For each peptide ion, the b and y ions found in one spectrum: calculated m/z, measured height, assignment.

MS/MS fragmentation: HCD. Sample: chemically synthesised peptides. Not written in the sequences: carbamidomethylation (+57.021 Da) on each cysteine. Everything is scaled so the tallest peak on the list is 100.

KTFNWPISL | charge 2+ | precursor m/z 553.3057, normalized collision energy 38
132.102: 73 <y1>
219.134: 100 <y2>
230.150: 3 <b2>
339.174: 5 <b5^2>
377.218: 6 <b3>
429.271: 10 <y4>
491.261: 15 <b4>
677.341: 72 <b5>
774.393: 11 <b6>
887.477: 14 <b7>
974.509: 4 <b8>

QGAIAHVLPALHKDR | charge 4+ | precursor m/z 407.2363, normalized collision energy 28
175.119: 17 <y1>
278.154: 30 <y4^2>
279.496: 3 <y7^3>
289.656: 2 <b6^2>
290.146: 7 <y2>
334.696: 9 <y5^2>
350.214: 3 <y9^3>
370.208: 6 <b4>
395.900: 46 <y10^3>
418.241: 33 <y3>
418.741: 100 <y7^2>
419.579: 68 <y11^3>
457.274: 29 <y12^3>
475.283: 34 <y8^2>
480.953: 19 <y13^3>
499.960: 22 <y14^3>
524.817: 24 <y9^2>
555.300: 28 <y4>
593.346: 12 <y10^2>
628.865: 9 <y11^2>
668.384: 10 <y5>
739.421: 7 <y6>
836.474: 20 <y7>
949.558: 5 <y8>
1048.626: 2 <y9>

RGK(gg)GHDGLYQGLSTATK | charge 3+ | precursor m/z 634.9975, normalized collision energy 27
147.113: 12 <y1>
248.160: 13 <y2>
319.198: 6 <y3>
325.678: 15 <b5^2>
383.191: 33 <b6^2>
403.224: 3 <y8^2>
411.702: 44 <b7^2>
420.245: 6 <y4>
456.268: 3 <b3>
468.244: 100 <b8^2>
484.756: 5 <y9^2>
507.277: 15 <y5>
513.289: 3 <b4>
549.776: 70 <b9^2>
613.805: 54 <b10^2>
620.361: 8 <y6>
642.316: 21 <b11^2>
650.348: 11 <b5>
677.383: 66 <y7>
698.858: 17 <b12^2>
742.374: 12 <b13^2>
765.375: 8 <b6>
792.898: 8 <b14^2>
805.441: 40 <y8>
822.397: 5 <b7>
828.416: 15 <b15^2>
878.940: 11 <b16^2>
935.481: 16 <b8>
968.505: 51 <y9>
1081.589: 6 <y10>
1098.544: 7 <b9>
1138.610: 15 <y11>
1253.637: 8 <y12>

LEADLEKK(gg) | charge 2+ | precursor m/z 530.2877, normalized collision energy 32
243.134: 57 <b2>
261.156: 3 <y1>
314.171: 5 <b3>
389.251: 24 <y2>
429.198: 7 <b4>
518.293: 13 <y3>
631.377: 23 <y4>
671.325: 10 <b6>
746.404: 22 <y5>
799.420: 5 <b7>
817.441: 100 <y6>
946.484: 28 <y7>

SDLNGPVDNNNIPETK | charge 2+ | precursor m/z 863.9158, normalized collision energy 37
147.113: 6 <y1>
203.066: 9 <b2>
248.160: 41 <y2>
316.150: 4 <b3>
377.203: 5 <y3>
474.256: 100 <y4>
487.215: 2 <b5>
587.340: 5 <y5>
620.812: 1 <y11^2>
701.383: 2 <y6>
815.426: 2 <y7>
929.469: 4 <y8>
1044.496: 7 <y9>
1143.564: 1 <y10>
1240.617: 2 <y11>
1297.638: 2 <y12>

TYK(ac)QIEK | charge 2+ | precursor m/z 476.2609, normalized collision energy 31
147.113: 44 <y1>
259.153: 1 <y4^2>
265.118: 13 <b2>
276.155: 16 <y2>
282.145: 9 <b4^2>
344.205: 7 <y5^2>
389.239: 24 <y3>
425.737: 22 <y6^2>
435.224: 12 <b3>
517.298: 21 <y4>
563.282: 5 <b4>
687.404: 100 <y5>
850.467: 17 <y6>

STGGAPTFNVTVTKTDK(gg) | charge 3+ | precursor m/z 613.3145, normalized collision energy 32
131.081: 1 <y1^2>
189.087: 41 <b2>
261.156: 22 <y1>
303.130: 10 <b4>
374.167: 14 <b5>
376.183: 17 <y2>
477.230: 29 <y3>
572.267: 6 <b7>
605.325: 31 <y4>
706.373: 80 <y5>
719.336: 9 <b8>
732.888: 37 <y12^2>
768.407: 7 <y13^2>
796.918: 2 <y14^2>
805.441: 46 <y6>
825.428: 4 <y15^2>
833.379: 11 <b9>
906.489: 100 <y7>
932.447: 3 <b10>
1005.557: 25 <y8>
1119.600: 20 <y9>
1266.669: 11 <y10>
1367.717: 4 <y11>

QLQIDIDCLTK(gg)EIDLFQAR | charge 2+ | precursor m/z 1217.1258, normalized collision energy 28
175.119: 25 <y1>
242.150: 17 <b2>
246.156: 24 <y2>
370.208: 74 <b3>
374.215: 70 <y3>
483.293: 23 <b4>
521.283: 77 <y4>
598.320: 38 <b5>
634.367: 72 <y5>
711.404: 21 <b6>
749.394: 100 <y6>
826.430: 22 <b7>
861.928: 14 <y13^2>
862.478: 54 <y7>
918.470: 14 <y14^2>
975.983: 20 <y15^2>
991.521: 95 <y8>
1032.525: 21 <y16^2>
1096.554: 33 <y17^2>
1153.096: 11 <y18^2>
1200.593: 44 <b10>
1233.659: 51 <y9>
1334.706: 82 <y10>
1447.790: 33 <y11>
1607.821: 50 <y12>
1722.848: 65 <y13>

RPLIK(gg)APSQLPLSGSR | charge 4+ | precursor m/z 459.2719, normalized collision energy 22
175.119: 2 <y1>
203.606: 6 <y4^2>
254.161: 5 <b2>
262.151: 2 <y2>
308.674: 64 <y6^2>
319.172: 19 <y3>
361.737: 8 <b5^2>
365.216: 3 <y7^2>
367.245: 11 <b3>
369.221: 4 <b9^3>
397.256: 18 <b6^2>
406.204: 88 <y4>
406.915: 7 <b10^3>
439.266: 9 <b11^3>
445.782: 2 <b7^2>
480.329: 20 <b4>
489.298: 4 <b8^2>
505.972: 2 <b13^3>
519.289: 22 <y5>
521.288: 19 <y10^2>
553.327: 83 <b9^2>
556.807: 8 <y11^2>
609.870: 100 <b10^2>
616.341: 96 <y6>
658.396: 24 <b11^2>
677.875: 2 <y12^2>
714.938: 10 <b12^2>
722.467: 2 <b5>
729.425: 3 <y7>
793.504: 5 <b6>
857.484: 1 <y8>

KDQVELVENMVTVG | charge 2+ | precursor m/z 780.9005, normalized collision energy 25
175.108: 34 <y2>
244.129: 7 <b2>
276.155: 57 <y3>
372.188: 9 <b3>
375.224: 10 <y4>
471.256: 26 <b4>
506.264: 3 <y5>
528.272: 53 <b9^2>
593.792: 87 <b10^2>
600.299: 30 <b5>
620.307: 6 <y6>
643.326: 39 <b11^2>
693.850: 100 <b12^2>
713.383: 44 <b6>
743.385: 14 <b13^2>
749.350: 10 <y7>
812.451: 80 <b7>
848.418: 3 <y8>
941.494: 27 <b8>
1055.537: 56 <b9>
1186.577: 59 <b10>
1285.646: 61 <b11>
1386.693: 17 <b12>

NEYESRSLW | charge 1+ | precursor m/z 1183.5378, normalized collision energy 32
244.093: 33 <b2>
407.156: 36 <b3>
536.199: 29 <b4>
561.314: 10 <y4>
648.346: 100 <y5>
779.332: 58 <b6>
866.364: 23 <b7>
940.452: 67 <y7>
979.448: 30 <b8>

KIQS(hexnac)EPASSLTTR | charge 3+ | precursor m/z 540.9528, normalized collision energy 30
175.119: 6 <y1>
242.186: 10 <b2>
276.167: 2 <y2>
370.245: 11 <b3>
377.214: 15 <y3>
416.730: 8 <y8^2>
490.298: 7 <y4>
577.330: 12 <y5>
664.362: 17 <y6>
735.400: 7 <y7>
832.452: 100 <y8>
961.495: 16 <y9>

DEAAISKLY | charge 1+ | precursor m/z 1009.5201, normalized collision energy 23
316.114: 4 <b3>
387.151: 28 <b4>
423.260: 12 <y3>
500.235: 34 <b5>
510.292: 27 <y4>
587.267: 19 <b6>
623.376: 7 <y5>
694.413: 4 <y6>
715.362: 22 <b7>
765.451: 7 <y7>
828.446: 100 <b8>
894.493: 7 <y8>